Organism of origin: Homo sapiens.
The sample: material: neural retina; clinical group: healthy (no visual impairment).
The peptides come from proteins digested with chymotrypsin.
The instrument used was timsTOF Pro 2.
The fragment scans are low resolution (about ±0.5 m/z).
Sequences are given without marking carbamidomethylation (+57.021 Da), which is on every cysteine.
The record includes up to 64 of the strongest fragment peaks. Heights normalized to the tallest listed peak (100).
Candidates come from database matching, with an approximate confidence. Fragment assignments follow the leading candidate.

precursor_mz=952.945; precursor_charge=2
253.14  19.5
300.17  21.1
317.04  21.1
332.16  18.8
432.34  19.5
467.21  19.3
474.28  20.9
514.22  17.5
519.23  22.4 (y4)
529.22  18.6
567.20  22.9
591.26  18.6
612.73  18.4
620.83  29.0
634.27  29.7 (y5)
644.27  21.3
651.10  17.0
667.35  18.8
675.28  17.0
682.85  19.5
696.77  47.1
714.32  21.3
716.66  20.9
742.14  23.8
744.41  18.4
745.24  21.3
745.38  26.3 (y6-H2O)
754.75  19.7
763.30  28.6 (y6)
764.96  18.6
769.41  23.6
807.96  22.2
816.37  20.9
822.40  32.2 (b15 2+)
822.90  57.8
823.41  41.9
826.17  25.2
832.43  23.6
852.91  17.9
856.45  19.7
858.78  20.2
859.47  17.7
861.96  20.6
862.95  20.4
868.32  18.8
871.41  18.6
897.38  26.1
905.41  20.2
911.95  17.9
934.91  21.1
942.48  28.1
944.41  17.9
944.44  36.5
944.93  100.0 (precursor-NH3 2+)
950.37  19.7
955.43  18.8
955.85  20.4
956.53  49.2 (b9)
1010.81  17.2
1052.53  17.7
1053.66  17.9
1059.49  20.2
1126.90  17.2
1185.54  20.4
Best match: KAGDELTKLGEEDEQGW
Reliability: probable
Elemental formula: C81H125N21O32
Calculated monoisotopic mass: 1903.8800 Da
Intensity explained: 19%
Backbone bonds with an ion: 5 of 16
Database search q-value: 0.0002
Protein: Protein kinase C and casein kinase substrate in neurons protein 1 (PACSIN1, Q9BY11)
Precursor neutral mass: 1903.875 Da
Residues the ladder does not order: K1-L9, G10-E11, E14-Q15, G16-W17